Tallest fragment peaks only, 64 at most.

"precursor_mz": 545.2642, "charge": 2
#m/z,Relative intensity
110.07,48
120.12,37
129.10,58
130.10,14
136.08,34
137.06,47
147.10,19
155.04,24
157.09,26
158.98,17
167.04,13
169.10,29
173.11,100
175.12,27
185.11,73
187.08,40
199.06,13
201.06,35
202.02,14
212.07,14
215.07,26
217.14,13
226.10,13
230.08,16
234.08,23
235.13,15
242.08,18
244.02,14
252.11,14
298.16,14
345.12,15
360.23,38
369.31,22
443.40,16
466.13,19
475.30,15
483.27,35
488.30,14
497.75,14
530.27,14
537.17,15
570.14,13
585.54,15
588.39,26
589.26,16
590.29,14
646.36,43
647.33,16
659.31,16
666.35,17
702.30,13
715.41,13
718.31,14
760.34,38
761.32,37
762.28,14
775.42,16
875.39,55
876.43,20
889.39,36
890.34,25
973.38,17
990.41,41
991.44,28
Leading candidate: VDNDYNALR(+10.01)
Estimated probability: 99%
Other candidates: none
Modified residues: a heavy SILAC label on R9
Share of listed intensity explained: 34%
Bond coverage: 8 of 8
Species: Homo sapiens
Measured neutral mass: 1088.514 Da
Annotated peaks:
136.08 → imm(Y)
167.04 → y1-H2O
185.11 → y1
187.08 → a2
215.07 → b2
242.08 → y4++
298.16 → y2
369.31 → y3
483.27 → y4
646.36 → y5
647.33 → y5 iso1
761.32 → y6
762.28 → y6 iso1
875.39 → y7
876.43 → y7 iso1
973.38 → y8-NH3
990.41 → y8
991.44 → y8 iso1

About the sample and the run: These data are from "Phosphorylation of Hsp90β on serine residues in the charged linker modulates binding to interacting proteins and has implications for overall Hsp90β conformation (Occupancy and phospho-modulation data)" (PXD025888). The sample comes from Homo sapiens. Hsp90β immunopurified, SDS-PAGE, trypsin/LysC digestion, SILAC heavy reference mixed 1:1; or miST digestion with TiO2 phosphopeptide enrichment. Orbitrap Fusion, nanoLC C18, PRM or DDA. Data acquired on Orbitrap Fusion. The fragment scans are low resolution (about ±0.5 m/z).